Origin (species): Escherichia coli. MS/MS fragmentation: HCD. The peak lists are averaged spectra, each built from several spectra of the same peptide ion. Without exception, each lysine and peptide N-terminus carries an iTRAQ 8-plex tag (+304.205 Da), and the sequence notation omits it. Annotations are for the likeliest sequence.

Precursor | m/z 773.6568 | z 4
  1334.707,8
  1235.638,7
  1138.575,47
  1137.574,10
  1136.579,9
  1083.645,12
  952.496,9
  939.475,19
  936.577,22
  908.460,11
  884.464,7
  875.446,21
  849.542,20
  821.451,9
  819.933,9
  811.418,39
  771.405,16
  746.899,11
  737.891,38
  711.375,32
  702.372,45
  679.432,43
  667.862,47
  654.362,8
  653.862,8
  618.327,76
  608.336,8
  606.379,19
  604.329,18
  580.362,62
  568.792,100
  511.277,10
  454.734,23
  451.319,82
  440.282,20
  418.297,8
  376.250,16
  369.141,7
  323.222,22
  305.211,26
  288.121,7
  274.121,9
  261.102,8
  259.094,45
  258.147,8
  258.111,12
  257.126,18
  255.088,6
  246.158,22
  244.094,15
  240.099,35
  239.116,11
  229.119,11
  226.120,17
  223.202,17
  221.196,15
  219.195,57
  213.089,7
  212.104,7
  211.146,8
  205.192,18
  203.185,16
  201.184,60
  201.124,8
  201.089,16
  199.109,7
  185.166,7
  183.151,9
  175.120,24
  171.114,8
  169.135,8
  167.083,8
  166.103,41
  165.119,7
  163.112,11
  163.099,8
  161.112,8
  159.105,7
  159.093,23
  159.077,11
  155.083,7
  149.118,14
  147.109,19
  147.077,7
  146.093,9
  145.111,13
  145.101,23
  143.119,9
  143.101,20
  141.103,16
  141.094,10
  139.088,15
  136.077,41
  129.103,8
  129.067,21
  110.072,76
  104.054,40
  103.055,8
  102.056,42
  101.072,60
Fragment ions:
* 101.07 = Q immonium
* 102.06 = E immonium
* 104.05 = M immonium
* 110.07 = H immonium
* 136.08 = Y immonium
* 143.12 = internal GL-28
* 159.08 = internal SA
* 171.11 = internal GL
* 201.09 = internal AE
* 201.12 = internal LD-28
* 229.12 = internal LD
* 240.10 = internal EQ-18
* 257.13 = internal QQ
* 258.11 = internal EQ
* 258.15 = internal VSA
* 288.12 = internal SAE
* 305.21 = intact tag
* 376.25 = b1
* 451.32 = y1
* 454.73 = b5^2+
* 511.28 = b6^2+
* 568.79 = b7^2+
* 580.36 = y2
* 608.34 = b3
* 618.33 = b8^2+
* 667.86 = b9^2+
* 679.43 = y3
* 702.37 = b10-18^2+
* 711.38 = b10^2+
* 737.89 = b11-18^2+
* 746.90 = b11^2+
* 771.41 = b4
* 811.42 = b12^2+
* 849.54 = y5
* 875.45 = b13^2+
* 908.46 = b5
* 936.58 = y6
* 939.48 = b14^2+
* 1083.65 = y7
* 1136.58 = b7
* 1137.57 = b7 iso1
* 1235.64 = b8
* 1334.71 = b9
Shortlist: {"AMTYHLDVVSAEQQMFSGLVEK": "99%"}
Molecular formula: C123[13C]14H219N33[15N]2O41S2 | Intensity explained: 58% | Cleavages seen: 19 of 21 | Protein match: ATP synthase epsilon chain (atpC, P0A6E6) | Position in protein: 2-23 | Stretches of unproven order: M2-T3, G18-L19